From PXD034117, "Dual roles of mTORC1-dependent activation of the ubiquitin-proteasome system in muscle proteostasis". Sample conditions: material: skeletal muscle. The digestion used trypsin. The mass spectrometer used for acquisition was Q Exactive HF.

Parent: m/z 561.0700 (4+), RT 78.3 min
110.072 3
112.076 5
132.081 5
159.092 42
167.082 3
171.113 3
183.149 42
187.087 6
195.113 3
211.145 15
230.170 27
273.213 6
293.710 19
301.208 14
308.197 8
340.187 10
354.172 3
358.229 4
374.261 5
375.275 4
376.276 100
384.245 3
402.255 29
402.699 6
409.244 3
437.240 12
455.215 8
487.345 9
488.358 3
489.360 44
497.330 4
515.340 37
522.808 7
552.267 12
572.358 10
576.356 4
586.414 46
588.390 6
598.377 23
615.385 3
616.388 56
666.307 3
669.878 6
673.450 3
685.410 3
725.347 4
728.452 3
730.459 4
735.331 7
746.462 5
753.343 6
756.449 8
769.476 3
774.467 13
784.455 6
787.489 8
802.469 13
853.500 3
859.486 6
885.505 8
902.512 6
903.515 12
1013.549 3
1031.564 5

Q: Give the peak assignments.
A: 159.09 is imm. W | 183.15 is int PL-CO | 195.11 is int PP | 211.15 is int PL | 230.17 is cleaved tag | 273.21 is a1 | 293.71 is y3^2+ | 301.21 is b1 | 308.20 is int PPL | 340.19 is int PLE | 374.26 is a2 | 376.28 is y1 | 384.25 is b2-H2O | 402.26 is b2 | 409.24 is int TPPL | 437.24 is int PPLE | 455.22 is int PLED | 487.35 is a3 | 489.36 is y2 | 497.33 is b3-H2O | 515.34 is b3 | 552.27 is int PPLED | 586.41 is y3 | 588.39 is a4 | 598.38 is b4-H2O | 616.39 is b4 | 669.88 is y11^2+ | 673.45 is y4 | 769.48 is y6-H2O | 774.47 is a5 | 784.46 is b5-H2O | 787.49 is y6 | 802.47 is b5 | 885.51 is b6-H2O | 902.51 is y7 | 903.52 is b6 | 1013.55 is y8-H2O | 1031.56 is y8

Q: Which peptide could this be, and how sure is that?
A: [TMT6plex]-ATLTWTPPLEDGGSPIK[TMT6plex]
Estimated probability: 0.99

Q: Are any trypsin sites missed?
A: The peptide contains none.

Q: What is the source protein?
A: Titin (Ttn, A2ASS6), residues 22278 to 22294.